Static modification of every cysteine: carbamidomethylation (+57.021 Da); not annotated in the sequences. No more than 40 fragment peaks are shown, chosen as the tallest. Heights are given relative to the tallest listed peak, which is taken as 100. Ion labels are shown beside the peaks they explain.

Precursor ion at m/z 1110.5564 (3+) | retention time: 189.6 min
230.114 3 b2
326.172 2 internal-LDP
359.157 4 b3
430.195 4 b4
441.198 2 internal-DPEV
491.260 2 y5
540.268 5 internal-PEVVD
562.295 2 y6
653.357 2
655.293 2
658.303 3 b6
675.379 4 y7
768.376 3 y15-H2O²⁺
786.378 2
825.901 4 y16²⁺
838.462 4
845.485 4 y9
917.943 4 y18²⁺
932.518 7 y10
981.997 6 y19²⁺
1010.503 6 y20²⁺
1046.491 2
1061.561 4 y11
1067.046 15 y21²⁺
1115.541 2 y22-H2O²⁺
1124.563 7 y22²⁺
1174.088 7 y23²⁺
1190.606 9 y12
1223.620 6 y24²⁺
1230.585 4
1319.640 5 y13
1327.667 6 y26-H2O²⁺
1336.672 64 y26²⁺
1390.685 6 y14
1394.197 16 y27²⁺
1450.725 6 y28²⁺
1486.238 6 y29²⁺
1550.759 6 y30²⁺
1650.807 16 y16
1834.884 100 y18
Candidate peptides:
- TQEALDPEVVDLGKPSPYAEEESGILAASASR [0.99]
PTMs: none; Formula: C143H229N37O54; Calculated mass: 3328.6311 Da; Error: +4.9 ppm; Cleavages seen: 22 of 31; Measured neutral mass: 3328.647 Da

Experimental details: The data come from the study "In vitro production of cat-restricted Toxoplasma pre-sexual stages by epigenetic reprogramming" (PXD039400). Organisms in this study: Homo sapiens and Toxoplasma gondii RH. Experimental condition: strain: RH AP2XII-1 mAID / AP2XI-2 mAID; material: infected human foreskin fibroblast cells; genotype: AP2XII-1 and AP2XI-2 conditional double knockdown (auxin-inducible degron); treatment: indole-3-acetic acid (AP2 depletion); time: 48 h; medium: DMEM with 10% fetal bovine serum. Cleaved with trypsin. Spectrometer: Q Exactive HF.